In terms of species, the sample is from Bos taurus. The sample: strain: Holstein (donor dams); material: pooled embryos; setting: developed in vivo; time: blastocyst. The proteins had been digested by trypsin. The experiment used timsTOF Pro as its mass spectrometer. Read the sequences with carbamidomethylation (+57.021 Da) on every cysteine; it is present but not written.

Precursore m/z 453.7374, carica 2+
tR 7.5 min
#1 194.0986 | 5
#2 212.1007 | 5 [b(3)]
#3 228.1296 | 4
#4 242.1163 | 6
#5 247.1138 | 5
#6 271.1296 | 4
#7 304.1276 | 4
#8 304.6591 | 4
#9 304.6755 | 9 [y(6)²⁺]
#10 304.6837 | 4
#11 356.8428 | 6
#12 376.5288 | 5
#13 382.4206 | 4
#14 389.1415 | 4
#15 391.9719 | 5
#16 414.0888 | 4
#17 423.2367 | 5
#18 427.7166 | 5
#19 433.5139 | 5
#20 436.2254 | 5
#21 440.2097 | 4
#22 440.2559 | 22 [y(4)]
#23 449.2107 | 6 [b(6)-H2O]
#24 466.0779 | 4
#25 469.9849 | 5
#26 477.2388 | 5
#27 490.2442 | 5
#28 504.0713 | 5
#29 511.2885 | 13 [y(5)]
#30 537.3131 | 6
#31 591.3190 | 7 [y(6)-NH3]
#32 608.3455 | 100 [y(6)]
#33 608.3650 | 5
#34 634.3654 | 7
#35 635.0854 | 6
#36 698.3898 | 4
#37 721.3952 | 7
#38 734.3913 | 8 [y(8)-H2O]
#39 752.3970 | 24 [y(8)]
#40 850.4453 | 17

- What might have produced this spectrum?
  GPGSPAPPAR
ID confidence: 99%